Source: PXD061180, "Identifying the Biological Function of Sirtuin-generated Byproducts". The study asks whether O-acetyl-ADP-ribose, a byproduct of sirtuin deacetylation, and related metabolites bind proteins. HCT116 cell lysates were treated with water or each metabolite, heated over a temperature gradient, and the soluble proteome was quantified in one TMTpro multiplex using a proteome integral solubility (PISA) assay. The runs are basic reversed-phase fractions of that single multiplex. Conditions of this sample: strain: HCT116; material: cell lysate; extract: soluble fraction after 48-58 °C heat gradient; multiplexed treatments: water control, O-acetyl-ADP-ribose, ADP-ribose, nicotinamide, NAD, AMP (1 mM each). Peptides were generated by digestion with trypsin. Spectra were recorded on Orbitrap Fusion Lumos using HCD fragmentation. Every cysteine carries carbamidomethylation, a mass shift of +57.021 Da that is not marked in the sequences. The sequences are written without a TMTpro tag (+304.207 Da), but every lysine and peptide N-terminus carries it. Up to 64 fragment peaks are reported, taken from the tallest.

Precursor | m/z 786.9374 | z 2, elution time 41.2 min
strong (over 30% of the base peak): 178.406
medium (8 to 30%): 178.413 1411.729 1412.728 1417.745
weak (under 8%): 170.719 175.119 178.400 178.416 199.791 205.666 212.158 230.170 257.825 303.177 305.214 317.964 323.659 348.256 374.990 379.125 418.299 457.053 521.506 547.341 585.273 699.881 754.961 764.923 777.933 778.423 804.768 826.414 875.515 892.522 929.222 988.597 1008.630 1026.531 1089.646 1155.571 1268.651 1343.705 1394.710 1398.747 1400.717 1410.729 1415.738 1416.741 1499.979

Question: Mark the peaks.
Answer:
m/z 175.119: y1
m/z 585.273: y5
m/z 826.414: y8
m/z 1026.531: y10
m/z 1155.571: y11
m/z 418.299: b1
m/z 547.341: b2
m/z 875.515: b6
m/z 988.597: b7
m/z 1089.646: b8
m/z 1398.747: b11
m/z 699.881: b11++
m/z 777.933: prec-H2O++
m/z 778.423: prec-NH3++
m/z 305.214: tag ion

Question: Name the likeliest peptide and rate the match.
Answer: LESLGALTHGDR - 99%

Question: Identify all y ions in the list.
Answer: y1, y5, y8, y10 and y11.

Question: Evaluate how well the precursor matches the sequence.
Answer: Calculation gives m/z 786.9369, hence an error of +0.7 ppm.